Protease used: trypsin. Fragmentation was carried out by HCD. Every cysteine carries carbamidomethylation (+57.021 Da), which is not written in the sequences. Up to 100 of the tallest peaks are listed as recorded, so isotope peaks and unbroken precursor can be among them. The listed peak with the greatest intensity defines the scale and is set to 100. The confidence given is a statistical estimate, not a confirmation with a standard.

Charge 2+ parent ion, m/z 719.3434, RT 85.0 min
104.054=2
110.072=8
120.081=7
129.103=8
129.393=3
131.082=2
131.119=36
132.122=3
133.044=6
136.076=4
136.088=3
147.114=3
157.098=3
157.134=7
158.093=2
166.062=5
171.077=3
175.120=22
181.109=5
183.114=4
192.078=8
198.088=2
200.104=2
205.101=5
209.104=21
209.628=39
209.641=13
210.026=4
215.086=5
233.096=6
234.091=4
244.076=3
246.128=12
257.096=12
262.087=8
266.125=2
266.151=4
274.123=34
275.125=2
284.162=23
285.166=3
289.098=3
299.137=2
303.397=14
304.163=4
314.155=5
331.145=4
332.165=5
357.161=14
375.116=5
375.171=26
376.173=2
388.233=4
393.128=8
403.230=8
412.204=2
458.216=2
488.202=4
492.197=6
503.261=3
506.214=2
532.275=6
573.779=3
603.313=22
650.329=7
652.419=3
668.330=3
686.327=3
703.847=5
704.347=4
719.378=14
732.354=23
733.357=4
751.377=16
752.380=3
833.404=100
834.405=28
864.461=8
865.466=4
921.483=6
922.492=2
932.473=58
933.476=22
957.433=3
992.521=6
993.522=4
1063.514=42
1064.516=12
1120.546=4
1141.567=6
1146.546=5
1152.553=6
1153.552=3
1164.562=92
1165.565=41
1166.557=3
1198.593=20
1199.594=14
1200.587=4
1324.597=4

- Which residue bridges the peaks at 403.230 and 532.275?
  Taking the difference yields 129.045, in agreement with glutamate (E), residue mass 129.043.

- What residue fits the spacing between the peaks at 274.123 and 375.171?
  They sit 101.048 apart, and that matches threonine (T) (residue mass 101.048).

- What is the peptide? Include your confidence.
  LCTMVTEAEVER
Posterior probability: 99%
Alternative assignments: none found

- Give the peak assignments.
  y1 (175.120), y2 (304.163), y3 (403.230), y4 (532.275), y5 (603.313), y6 (732.354), y7 (833.404), y8 (932.473), y9 (1063.514), y10 (1164.562), y11 (1324.597), b2 (274.123), b3 (375.171), b4 (506.214), y1-NH3 (158.093), y10-H2O (1146.546), y10-H2O++ (573.779), b3-H2O (357.161), b4-H2O (488.202), a2 (246.128), internal TM-CO (205.101), internal TM-H2O (215.086), internal TM (233.096), internal CT-CO (234.091), internal CT-H2O (244.076), internal CT (262.087), internal TMV-H2O (314.155), internal TMV (332.165), internal CTM-H2O (375.116), internal CTM (393.128), internal CTMV (492.197), imm(M) (104.054), imm(C(cam)) (133.044), b2 iso1 (275.125), b3 iso1 (376.173), y6 iso1 (733.357), y7 iso1 (834.405), y8 iso1 (933.476), y9 iso1 (1064.516), y10 iso1 (1165.565)

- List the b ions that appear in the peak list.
  b2, b3 and b4.